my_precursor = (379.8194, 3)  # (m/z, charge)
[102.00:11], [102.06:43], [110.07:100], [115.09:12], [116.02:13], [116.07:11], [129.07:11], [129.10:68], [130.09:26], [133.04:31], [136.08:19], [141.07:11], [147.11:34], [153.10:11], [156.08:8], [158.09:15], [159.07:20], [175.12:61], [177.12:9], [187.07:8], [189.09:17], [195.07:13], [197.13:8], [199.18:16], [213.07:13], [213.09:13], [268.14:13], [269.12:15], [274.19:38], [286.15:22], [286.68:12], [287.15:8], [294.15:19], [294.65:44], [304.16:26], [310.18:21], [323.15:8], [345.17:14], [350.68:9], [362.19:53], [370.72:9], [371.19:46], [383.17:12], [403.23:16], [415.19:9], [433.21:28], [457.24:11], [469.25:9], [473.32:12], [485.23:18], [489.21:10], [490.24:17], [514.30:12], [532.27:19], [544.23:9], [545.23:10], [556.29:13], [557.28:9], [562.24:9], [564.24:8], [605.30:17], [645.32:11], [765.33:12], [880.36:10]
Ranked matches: {"C[+57.0215]PN[+0.9840]C[+57.0215]GTHYK": "99%"}
Mass error: -1.4 ppm
Explained intensity: 30%
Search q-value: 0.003
Measured neutral mass: 1136.436 Da
Assignments:
110.07 → imm(H)
129.10 → y1-H2O
130.09 → y1-NH3
133.04 → a1
136.08 → imm(Y)
147.11 → y1
294.15 → y5-H2O 2+
310.18 → y2
383.17 → y6 2+
489.21 → y8 2+
605.30 → y5
765.33 → y6
880.36 → y7

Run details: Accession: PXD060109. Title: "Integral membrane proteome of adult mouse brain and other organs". Biological source: Mus musculus. Conditions of this sample: genotype: wild type; material: heart; extract: integral membrane fraction (carbonate-extracted); time: adult. Protease used: trypsin.